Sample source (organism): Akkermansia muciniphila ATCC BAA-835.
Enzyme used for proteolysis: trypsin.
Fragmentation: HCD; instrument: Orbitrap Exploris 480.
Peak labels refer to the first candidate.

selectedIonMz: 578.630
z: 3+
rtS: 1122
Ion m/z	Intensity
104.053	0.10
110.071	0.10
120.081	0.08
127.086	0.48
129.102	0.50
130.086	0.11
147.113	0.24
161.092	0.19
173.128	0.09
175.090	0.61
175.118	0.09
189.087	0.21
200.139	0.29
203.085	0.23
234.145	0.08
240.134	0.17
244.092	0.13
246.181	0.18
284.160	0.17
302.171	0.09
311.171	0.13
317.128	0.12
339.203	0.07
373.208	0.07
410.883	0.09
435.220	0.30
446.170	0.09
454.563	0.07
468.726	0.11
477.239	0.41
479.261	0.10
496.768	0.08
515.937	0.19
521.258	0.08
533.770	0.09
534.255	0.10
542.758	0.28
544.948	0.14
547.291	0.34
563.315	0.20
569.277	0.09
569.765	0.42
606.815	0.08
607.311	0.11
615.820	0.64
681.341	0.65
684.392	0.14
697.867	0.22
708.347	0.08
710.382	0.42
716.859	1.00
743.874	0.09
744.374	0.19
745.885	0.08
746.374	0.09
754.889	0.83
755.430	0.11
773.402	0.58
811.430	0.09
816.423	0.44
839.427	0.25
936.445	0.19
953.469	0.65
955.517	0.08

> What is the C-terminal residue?
Arginine, written R.

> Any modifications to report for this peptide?
No, nothing to report.

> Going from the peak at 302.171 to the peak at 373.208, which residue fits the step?
The gap is 71.037, which matches alanine (A), residue mass 71.037.

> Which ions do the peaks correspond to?
175.118	y1
496.768	y8 2+
547.291	y9 2+
615.820	y10 2+
681.341	y11 2+
716.859	y12 2+
773.402	y13 2+
515.937	y13 3+
544.948	y14 3+
189.087	b2
302.171	b3
373.208	b4
606.815	y10-H2O 2+
607.311	y10-NH3 2+
708.347	y12-NH3 2+
284.160	b3-H2O
161.092	a2
104.053	imm M
110.071	imm H

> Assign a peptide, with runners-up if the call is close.
TSLAMHTLYAEGQRR
P(correct): 99%